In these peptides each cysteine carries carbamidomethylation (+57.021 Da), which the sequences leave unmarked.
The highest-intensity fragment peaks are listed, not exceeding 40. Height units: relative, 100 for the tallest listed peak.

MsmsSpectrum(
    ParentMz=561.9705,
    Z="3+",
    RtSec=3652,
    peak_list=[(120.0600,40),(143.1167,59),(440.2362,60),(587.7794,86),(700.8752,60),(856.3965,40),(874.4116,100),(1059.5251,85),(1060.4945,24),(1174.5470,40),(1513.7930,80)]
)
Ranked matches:
* GLLLLDGQTWFQHR | fairly confident, 90%
Mass error: +0.2 ppm
Bond coverage: 5 of 13
Source protein: Cytochrome P450 4A12B (Cyp4a12b, A2A974)
Organism: Mus musculus
Measured neutral mass: 1682.890 Da
Order taken from the database: G1-L2, G7-F11, Q12-R14
Annotated peaks: 440.2362 [y3], 1059.5251 [y8], 1174.5470 [y9], 587.7794 [y9^2+], 700.8752 [y11^2+], 1513.7930 [y12], 143.1167 [a2]

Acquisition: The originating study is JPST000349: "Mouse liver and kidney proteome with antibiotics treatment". The sample is from Mus musculus. Digestion protease: trypsin. The instrument used was TripleTOF 5600.